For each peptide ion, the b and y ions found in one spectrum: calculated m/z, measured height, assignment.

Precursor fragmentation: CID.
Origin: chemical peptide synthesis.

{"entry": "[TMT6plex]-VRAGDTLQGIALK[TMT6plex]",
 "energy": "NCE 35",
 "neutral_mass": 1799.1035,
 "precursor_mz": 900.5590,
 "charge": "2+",
 "peaks": [[329.239,30,"b_1"],[376.276,250,"y_1"],[471.782,70,"b_7^2"],[485.340,40,"b_2"],[486.326,10,"y_7^2"],[489.360,140,"y_2"],[535.811,20,"b_8^2"],[556.377,30,"b_3"],[560.397,190,"y_3"],[564.322,50,"b_9^2"],[613.398,40,"b_4"],[620.864,50,"b_10^2"],[622.874,10,"y_10^2"],[656.383,160,"b_11^2"],[658.393,70,"y_11^2"],[673.481,50,"y_4"],[712.925,60,"b_12^2"],[728.425,999,"b_5"],[730.502,170,"y_5"],[736.443,60,"y_12^2"],[829.473,40,"b_6"],[858.561,90,"y_6"],[942.557,60,"b_7"],[971.645,90,"y_7"],[1070.616,100,"b_8"],[1072.693,799,"y_8"],[1127.637,60,"b_9"],[1187.720,10,"y_9"],[1240.721,90,"b_10"],[1244.741,30,"y_10"],[1311.758,90,"b_11"],[1315.778,60,"y_11"],[1424.842,130,"b_12"],[1471.879,30,"y_12"]]}

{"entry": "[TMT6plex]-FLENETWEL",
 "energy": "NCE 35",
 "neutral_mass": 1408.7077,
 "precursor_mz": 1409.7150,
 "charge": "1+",
 "peaks": [[490.323,50,"b_2"],[619.365,170,"b_3"],[733.408,140,"b_4"],[862.451,370,"b_5"],[963.498,410,"b_6"],[1149.578,360,"b_7"],[1278.620,999,"b_8"]]}

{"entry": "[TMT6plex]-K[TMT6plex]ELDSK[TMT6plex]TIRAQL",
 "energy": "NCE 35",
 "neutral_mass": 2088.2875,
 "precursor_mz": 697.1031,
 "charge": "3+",
 "peaks": [[358.739,30,"b_2^2"],[415.281,10,"b_3^2"],[472.794,150,"b_4^2"],[487.299,20,"y_4"],[529.848,10,"y_7^2"],[573.364,999,"y_8^2"],[587.428,100,"b_1"],[600.383,20,"y_5"],[630.877,50,"y_9^2"],[687.419,110,"y_10^2"],[701.430,10,"y_6"],[716.471,60,"b_2"],[745.463,10,"b_7^2"],[751.941,30,"y_11^2"],[802.005,20,"b_8^2"],[829.555,10,"b_3"],[915.574,10,"b_10^2"],[944.582,450,"b_4"],[1145.720,60,"y_8"]]}

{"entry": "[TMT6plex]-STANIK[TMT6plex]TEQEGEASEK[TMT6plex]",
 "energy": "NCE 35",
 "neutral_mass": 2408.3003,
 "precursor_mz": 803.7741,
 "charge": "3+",
 "peaks": [[317.202,69,"b_1"],[376.276,389,"y_1"],[396.719,28,"y_5^2"],[418.250,83,"b_2"],[489.287,69,"b_3"],[505.318,97,"y_2"],[537.340,319,"b_6^2"],[587.863,139,"b_7^2"],[592.350,319,"y_3"],[603.330,139,"b_4"],[618.301,28,"y_9^2"],[652.385,902,"b_8^2"],[663.387,527,"y_4"],[668.825,28,"y_10^2"],[716.414,624,"b_5"],[780.935,999,"b_10^2"],[792.430,319,"y_5"],[809.446,97,"b_11^2"],[847.454,208,"y_11^2"],[849.452,666,"y_6"],[873.967,472,"b_12^2"],[903.996,69,"y_12^2"],[909.486,458,"b_13^2"],[953.002,208,"b_14^2"],[961.018,194,"y_13^2"],[978.494,264,"y_7"],[996.536,222,"y_14^2"],[1017.523,389,"b_15^2"],[1047.060,278,"y_15^2"],[1073.672,55,"b_6"],[1106.553,208,"y_8"],[1235.595,55,"y_9"],[1303.762,55,"b_8"],[1336.643,125,"y_10"],[1431.821,42,"b_9"],[1560.863,28,"b_10"],[1693.901,14,"y_11"],[1746.927,14,"b_12"]]}

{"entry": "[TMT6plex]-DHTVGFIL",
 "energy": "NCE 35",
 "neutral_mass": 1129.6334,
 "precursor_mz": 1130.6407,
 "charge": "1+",
 "peaks": [[345.197,40,"b_1"],[482.256,70,"b_2"],[583.304,120,"b_3"],[682.372,250,"b_4"],[739.394,190,"b_5"],[786.451,140,"y_7"],[886.462,739,"b_6"],[999.546,999,"b_7"]]}

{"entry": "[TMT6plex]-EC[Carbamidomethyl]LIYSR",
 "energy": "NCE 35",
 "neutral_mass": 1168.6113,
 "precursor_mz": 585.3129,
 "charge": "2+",
 "peaks": [[175.119,110,"y_1"],[262.151,50,"y_2"],[359.213,200,"b_1"],[425.214,120,"y_3"],[519.243,180,"b_2"],[538.298,130,"y_4"],[632.328,440,"b_3"],[651.382,120,"y_5"],[745.412,999,"b_4"],[811.413,330,"y_6"],[908.475,440,"b_5"],[995.507,250,"b_6"]]}

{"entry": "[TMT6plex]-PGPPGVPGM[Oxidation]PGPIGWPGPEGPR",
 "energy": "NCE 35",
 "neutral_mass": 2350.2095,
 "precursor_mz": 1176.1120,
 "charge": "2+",
 "peaks": [[635.371,300,"b_5"],[709.363,400,"y_7"],[734.440,999,"b_6"],[952.464,400,"y_9"],[1035.549,200,"b_9"],[1132.602,100,"b_10"],[1316.675,400,"y_13"],[1617.784,500,"y_16"],[1642.861,100,"b_15"]]}

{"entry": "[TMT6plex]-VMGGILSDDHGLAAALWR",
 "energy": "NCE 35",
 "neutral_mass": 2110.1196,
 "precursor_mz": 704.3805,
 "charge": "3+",
 "peaks": [[308.682,20,"y_5^2"],[329.239,60,"b_1"],[361.198,60,"y_2"],[460.279,50,"b_2"],[474.282,90,"y_3"],[497.783,350,"y_9^2"],[517.301,40,"b_3"],[545.319,180,"y_4"],[555.296,230,"y_10^2"],[574.322,140,"b_4"],[612.810,90,"y_11^2"],[616.357,370,"y_5"],[627.821,519,"b_10^2"],[656.326,939,"y_12^2"],[687.394,999,"y_6"],[712.868,300,"y_13^2"],[748.392,360,"b_13^2"],[769.410,50,"y_14^2"],[783.911,120,"b_14^2"],[797.920,30,"y_15^2"],[800.478,529,"y_7"],[819.430,340,"b_15^2"],[826.431,40,"y_16^2"],[857.499,969,"y_8"],[875.972,130,"b_16^2"],[887.522,150,"b_7"],[891.951,90,"y_17^2"],[969.011,90,"b_17^2"],[994.558,110,"y_9"],[1002.549,310,"b_8"],[1109.585,40,"y_10"],[1117.576,470,"b_9"],[1224.612,30,"y_11"],[1254.635,20,"b_10"],[1311.644,40,"y_12"]]}

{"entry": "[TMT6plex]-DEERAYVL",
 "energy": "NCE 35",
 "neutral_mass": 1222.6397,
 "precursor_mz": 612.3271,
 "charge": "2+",
 "peaks": [[231.170,20,"y_2"],[380.195,80,"b_4^2"],[415.714,100,"b_5^2"],[497.246,839,"b_6^2"],[546.780,999,"b_7^2"],[603.282,100,"b_3"],[759.383,20,"b_4"],[830.421,60,"b_5"],[993.484,240,"b_6"],[1092.552,40,"b_7"]]}

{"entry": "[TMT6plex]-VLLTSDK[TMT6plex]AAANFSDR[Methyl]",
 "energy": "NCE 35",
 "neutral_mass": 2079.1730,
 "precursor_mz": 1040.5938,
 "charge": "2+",
 "peaks": [[329.239,110,"b_1"],[391.194,20,"y_3"],[442.323,270,"b_2"],[538.262,30,"y_4"],[555.407,240,"b_3"],[608.389,20,"b_7^2"],[611.841,460,"y_9^2"],[643.908,60,"b_8^2"],[652.305,90,"y_5"],[656.454,280,"b_4"],[669.354,40,"y_10^2"],[679.426,30,"b_9^2"],[712.870,30,"y_11^2"],[714.945,80,"b_10^2"],[723.342,140,"y_6"],[743.486,50,"b_5"],[763.394,100,"y_12^2"],[771.966,160,"b_11^2"],[794.379,140,"y_7"],[819.936,110,"y_13^2"],[845.501,130,"b_12^2"],[858.513,969,"b_6"],[865.416,150,"y_8"],[876.478,260,"y_14^2"],[889.017,40,"b_13^2"],[946.530,819,"b_14^2"],[1215.771,160,"b_7"],[1222.674,999,"y_9"],[1286.808,140,"b_8"],[1337.701,140,"y_10"],[1357.846,180,"b_9"],[1424.733,220,"y_11"],[1428.883,130,"b_10"],[1525.781,280,"y_12"],[1542.926,50,"b_11"],[1638.865,130,"y_13"],[1689.994,30,"b_12"],[1751.949,150,"y_14"],[1777.026,20,"b_13"],[1892.053,519,"b_14"]]}

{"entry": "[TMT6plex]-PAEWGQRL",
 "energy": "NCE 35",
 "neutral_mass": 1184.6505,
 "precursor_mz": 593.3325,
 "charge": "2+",
 "peaks": [[288.203,20,"y_2"],[398.260,110,"b_2"],[416.262,20,"y_3"],[430.225,20,"y_7^2"],[473.283,60,"y_4"],[527.303,999,"b_3"],[659.362,480,"y_5"],[713.382,180,"b_4"],[770.403,100,"b_5"],[788.405,70,"y_6"],[859.442,50,"y_7"],[898.462,120,"b_6"]]}

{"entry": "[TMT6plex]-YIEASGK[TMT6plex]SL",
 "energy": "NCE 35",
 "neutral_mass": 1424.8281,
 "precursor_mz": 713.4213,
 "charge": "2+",
 "peaks": [[393.234,749,"b_1"],[506.318,450,"b_2"],[576.392,80,"y_3"],[604.358,899,"b_7^2"],[633.413,410,"y_4"],[635.360,999,"b_3"],[647.874,400,"b_8^2"],[706.397,190,"b_4"],[720.445,340,"y_5"],[791.482,839,"y_6"],[793.429,210,"b_5"],[850.451,60,"b_6"],[920.525,809,"y_7"],[1033.609,769,"y_8"]]}